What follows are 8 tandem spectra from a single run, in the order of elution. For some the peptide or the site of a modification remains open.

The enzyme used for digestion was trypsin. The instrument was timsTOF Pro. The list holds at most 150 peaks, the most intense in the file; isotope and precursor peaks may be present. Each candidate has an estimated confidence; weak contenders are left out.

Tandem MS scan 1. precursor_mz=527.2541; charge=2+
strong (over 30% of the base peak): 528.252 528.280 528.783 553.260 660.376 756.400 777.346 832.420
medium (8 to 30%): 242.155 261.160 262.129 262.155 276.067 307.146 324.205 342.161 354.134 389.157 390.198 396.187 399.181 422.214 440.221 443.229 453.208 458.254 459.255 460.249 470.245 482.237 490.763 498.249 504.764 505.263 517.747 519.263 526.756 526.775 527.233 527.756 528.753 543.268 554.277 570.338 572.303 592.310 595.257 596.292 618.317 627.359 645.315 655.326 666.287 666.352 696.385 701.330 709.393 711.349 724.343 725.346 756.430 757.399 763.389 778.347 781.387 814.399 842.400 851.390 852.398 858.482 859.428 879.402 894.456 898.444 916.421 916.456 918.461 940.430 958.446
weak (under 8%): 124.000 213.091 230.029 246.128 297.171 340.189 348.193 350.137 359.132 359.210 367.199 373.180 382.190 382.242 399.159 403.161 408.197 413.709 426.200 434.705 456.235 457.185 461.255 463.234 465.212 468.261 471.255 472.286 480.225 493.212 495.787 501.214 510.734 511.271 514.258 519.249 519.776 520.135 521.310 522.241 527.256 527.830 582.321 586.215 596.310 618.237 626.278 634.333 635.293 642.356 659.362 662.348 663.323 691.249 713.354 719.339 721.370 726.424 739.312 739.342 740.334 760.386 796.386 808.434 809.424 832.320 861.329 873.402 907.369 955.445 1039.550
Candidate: not identified

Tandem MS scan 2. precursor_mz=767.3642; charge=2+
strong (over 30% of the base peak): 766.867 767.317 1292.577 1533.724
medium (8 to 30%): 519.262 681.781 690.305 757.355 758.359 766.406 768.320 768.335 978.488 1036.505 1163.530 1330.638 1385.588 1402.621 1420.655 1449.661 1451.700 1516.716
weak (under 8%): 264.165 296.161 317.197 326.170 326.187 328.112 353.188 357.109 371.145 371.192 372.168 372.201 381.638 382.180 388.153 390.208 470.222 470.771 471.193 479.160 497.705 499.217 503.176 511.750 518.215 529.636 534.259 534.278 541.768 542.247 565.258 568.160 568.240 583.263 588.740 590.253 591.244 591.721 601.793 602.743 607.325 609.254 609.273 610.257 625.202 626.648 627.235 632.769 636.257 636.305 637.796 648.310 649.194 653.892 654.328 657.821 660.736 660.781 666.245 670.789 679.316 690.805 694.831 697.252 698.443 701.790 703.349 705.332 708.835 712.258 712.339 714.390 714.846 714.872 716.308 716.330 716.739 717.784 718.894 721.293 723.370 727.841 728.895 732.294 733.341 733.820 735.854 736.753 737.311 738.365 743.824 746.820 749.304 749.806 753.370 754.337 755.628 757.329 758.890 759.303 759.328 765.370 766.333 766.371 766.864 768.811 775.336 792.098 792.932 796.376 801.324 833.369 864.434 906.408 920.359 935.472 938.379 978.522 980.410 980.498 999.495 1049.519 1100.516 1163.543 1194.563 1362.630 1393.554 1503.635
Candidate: IQEKEEEFE(-18.01)NTR [30%]; alternatively IQEKEEE(-18.01)FENTR [20%]; alternatively IQEKEEEFENT(-18.01)R [20%]; alternatively IQEKEE(-18.01)EFENTR [15%]
These differ only in where the modification sits.
Fragment matches (top candidate):
- precursor, 1533.724
- y10, 1292.577
- y11-H2O, 1402.621
- y9, 1163.530
- y3, 390.208
- y3-H2O, 372.201
- b3, 371.192
- y8²⁺, 518.215
- y5, 648.310

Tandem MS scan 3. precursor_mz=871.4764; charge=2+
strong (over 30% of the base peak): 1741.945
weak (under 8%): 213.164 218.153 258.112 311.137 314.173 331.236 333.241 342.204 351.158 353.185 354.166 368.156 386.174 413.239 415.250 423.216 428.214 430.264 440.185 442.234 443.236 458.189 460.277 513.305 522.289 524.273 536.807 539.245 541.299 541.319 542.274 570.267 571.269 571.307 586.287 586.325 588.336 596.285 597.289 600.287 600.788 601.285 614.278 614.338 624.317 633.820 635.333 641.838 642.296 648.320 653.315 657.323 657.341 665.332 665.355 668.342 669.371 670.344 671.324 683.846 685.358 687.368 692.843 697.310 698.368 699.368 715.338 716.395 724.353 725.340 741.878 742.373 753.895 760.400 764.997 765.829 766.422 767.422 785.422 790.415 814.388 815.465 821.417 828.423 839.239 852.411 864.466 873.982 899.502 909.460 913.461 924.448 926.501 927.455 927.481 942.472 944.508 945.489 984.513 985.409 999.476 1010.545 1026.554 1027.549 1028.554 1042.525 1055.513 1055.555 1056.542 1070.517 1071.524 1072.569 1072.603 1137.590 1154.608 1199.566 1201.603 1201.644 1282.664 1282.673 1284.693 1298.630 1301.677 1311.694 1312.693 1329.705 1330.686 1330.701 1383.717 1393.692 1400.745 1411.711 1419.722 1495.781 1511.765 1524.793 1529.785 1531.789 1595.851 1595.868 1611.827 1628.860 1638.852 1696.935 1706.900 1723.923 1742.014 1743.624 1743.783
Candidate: no peptide assigned

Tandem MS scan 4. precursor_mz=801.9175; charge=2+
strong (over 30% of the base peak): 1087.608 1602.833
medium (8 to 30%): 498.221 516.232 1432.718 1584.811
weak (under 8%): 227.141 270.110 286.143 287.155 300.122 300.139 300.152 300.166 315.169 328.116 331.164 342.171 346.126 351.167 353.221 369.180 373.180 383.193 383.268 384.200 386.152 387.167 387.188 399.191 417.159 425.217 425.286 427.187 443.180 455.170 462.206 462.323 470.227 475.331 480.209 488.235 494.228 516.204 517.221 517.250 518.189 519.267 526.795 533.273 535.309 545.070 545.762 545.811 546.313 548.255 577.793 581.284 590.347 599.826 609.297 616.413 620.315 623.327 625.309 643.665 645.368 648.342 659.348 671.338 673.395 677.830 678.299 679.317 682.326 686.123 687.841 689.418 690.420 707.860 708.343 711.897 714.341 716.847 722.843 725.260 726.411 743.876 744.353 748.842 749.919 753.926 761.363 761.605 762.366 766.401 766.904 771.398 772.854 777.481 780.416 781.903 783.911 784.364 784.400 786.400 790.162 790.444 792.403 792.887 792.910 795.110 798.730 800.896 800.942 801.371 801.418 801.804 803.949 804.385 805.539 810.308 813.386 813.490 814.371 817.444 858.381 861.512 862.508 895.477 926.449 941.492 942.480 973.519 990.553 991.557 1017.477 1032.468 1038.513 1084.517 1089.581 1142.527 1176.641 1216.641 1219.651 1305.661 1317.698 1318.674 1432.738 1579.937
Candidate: AVDTEPEATVESVKK [99%]
Formula: C68H115N17O27; Calculated mass: 1601.8148 Da
Fragment matches:
- precursor, 1602.833
- y10, 1087.608
- y13, 1432.718
- b5-H2O, 498.221
- b5, 516.232
- precursor-H2O²⁺, 792.910
- b4, 387.188
- y11, 1216.641
- y12²⁺, 659.348
- a5, 488.235
- y5, 590.347
- y13-H2O²⁺, 707.860
- b4-H2O, 369.180
- DTE internal, 346.126
- y11-H2O²⁺, 599.826
- b3, 286.143
- y9+i, 991.557
- y9, 990.553
- y6, 689.418
- y6+i, 690.420
- DTE-H2O internal, 328.116
- y10-H2O²⁺, 535.309
- y9-NH3, 973.519
- DTEP internal, 443.180
- y14²⁺, 766.401
- y13-NH3²⁺, 708.343
- y14²⁺+i, 766.904
- y12, 1317.698
- PEAT internal, 399.191
- y8, 861.512
- b11, 1142.527

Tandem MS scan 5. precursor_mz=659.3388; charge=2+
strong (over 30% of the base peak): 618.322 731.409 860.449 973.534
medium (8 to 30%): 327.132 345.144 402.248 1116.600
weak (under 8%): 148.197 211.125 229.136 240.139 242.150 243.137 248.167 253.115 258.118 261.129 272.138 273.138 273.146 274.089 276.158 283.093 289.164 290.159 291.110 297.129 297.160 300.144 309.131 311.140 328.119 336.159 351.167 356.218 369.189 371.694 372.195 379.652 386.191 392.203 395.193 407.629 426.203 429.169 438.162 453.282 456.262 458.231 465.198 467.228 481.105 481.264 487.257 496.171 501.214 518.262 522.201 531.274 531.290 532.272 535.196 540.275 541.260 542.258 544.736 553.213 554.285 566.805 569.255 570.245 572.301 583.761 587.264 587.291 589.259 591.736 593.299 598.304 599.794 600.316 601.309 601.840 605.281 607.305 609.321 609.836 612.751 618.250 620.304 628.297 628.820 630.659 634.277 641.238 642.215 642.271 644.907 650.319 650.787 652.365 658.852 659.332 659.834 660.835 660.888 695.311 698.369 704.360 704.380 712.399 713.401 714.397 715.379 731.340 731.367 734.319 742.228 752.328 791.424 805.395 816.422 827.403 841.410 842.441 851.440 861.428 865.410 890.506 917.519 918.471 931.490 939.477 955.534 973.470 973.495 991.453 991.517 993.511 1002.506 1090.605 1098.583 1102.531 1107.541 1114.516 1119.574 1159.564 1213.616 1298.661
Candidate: TEGGLEILRNTD [80%]
Fragment matches:
- y7, 860.449
- y5, 618.322
- y6, 731.409
- y8, 973.534
- b4, 345.144
- b4-H2O, 327.132
- b5, 458.231
- y7-H2O, 842.441
- b6-H2O, 569.255
- b6, 587.264
- LE internal, 243.137
- LEI internal, 356.218
- y8-H2O, 955.534
- y5-H2O, 600.316
- y6-H2O, 713.401

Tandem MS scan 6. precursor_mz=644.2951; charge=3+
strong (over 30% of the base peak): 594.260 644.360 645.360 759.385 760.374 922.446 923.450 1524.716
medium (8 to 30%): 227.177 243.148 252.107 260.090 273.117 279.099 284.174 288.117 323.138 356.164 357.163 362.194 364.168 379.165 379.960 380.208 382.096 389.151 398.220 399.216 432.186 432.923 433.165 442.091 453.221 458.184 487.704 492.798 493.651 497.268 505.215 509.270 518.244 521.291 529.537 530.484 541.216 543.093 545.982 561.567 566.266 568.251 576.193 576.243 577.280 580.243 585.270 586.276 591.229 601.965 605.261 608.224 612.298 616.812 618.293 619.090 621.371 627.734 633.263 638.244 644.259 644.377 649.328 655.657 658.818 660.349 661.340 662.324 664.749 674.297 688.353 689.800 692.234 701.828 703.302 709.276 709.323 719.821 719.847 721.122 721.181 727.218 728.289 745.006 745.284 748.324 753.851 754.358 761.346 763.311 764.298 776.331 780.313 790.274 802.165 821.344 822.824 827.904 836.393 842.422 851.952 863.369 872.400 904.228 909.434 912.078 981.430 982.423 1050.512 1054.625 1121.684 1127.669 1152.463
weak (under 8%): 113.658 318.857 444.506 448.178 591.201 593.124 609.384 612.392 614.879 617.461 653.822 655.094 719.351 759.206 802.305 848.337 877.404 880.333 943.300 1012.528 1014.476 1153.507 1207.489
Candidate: N(+0.98)GSFSNTATQYDFVNHK [95%]
Formula: C84H119N23O30; Calculated mass: 1929.8493 Da
Fragment matches:
- y13, 1524.716
- y7, 922.446
- y6, 759.385
- y7+i, 923.450
- y13-NH3²⁺, 754.358
- y13-H2O²⁺, 753.851
- y8, 1050.512
- y11²⁺, 662.324
- b7, 709.276
- GSFS internal, 379.165
- y3-H2O, 380.208
- a6, 580.243
- b3, 260.090
- b4-H2O, 389.151
- b8, 780.313
- y2, 284.174
- y7-NH3²⁺, 453.221
- y14²⁺, 836.393
- y3, 398.220
- b9-H2O, 863.369
- b6, 608.224
- b6-NH3, 591.201
- y12²⁺, 719.351
- y11-NH3²⁺, 653.822

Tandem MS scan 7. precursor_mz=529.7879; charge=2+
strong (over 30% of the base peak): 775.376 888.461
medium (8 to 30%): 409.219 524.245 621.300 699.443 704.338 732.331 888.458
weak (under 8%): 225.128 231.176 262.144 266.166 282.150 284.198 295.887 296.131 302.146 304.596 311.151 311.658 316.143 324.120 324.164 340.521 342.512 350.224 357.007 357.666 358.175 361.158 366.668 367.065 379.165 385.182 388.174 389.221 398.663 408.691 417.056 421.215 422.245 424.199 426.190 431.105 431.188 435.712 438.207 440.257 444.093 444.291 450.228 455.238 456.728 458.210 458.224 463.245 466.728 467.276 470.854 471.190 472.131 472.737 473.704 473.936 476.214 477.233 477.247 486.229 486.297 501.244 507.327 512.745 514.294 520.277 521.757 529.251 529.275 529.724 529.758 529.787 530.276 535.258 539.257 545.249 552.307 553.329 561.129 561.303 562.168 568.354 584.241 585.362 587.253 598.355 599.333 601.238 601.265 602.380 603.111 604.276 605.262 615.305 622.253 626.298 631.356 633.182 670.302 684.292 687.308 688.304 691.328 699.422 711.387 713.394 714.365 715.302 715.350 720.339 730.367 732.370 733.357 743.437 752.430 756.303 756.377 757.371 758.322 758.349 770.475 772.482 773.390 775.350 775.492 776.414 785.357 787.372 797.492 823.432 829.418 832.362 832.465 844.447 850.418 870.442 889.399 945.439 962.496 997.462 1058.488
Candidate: GILAT(-18.01)PDFSR [90%]
Formula: C48H75N13O14; Calculated mass: 1057.5556 Da
Fragment matches:
- y7, 775.376
- y4, 524.245
- y8, 888.458
- y5, 621.300
- y6, 704.338
- y3, 409.219
- y7-NH3, 758.349
- y8-H2O, 870.442
- y5-H2O²⁺, 302.146
- precursor²⁺, 529.787
- y5²⁺, 311.151
- y7-H2O, 757.371
- b3, 284.198
- y6-NH3, 687.308
- y5-NH3, 604.276

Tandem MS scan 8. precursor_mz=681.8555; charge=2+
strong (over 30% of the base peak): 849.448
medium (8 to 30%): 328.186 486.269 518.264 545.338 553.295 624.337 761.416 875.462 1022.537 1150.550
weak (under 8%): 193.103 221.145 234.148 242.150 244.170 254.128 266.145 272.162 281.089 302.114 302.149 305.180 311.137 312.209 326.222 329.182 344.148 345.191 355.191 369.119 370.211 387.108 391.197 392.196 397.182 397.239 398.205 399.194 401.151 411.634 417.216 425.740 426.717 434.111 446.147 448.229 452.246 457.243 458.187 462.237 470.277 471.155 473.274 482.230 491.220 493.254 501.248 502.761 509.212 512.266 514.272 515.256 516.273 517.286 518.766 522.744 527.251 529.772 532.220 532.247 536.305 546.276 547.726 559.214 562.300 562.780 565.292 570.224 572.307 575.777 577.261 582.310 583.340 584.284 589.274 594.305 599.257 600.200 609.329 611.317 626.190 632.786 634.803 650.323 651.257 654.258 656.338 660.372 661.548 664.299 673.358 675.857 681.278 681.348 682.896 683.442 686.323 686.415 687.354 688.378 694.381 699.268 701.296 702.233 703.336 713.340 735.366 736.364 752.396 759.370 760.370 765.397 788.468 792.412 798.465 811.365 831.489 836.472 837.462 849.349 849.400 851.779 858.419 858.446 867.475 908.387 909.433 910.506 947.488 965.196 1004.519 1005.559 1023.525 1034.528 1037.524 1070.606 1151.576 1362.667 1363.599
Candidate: VLDWPQATFASK [99%]
Formula: C64H95N15O18; Calculated mass: 1361.6980 Da
Fragment matches:
- y8, 849.448
- y10, 1150.550
- b3, 328.186
- y6, 624.337
- y9²⁺, 518.264
- a4, 486.269
- y5, 553.295
- y7, 752.396
- b4, 514.272
- PQAT internal, 398.205
- b5, 611.317
- DW internal, 302.114
- y7-NH3, 735.366
- y9²⁺+i, 518.766
- y10²⁺, 575.777
- y3, 305.180
- ATFA internal, 391.197
- b7-H2O, 792.412
- y7-NH3+i, 736.364
- y2, 234.148
- y4, 452.246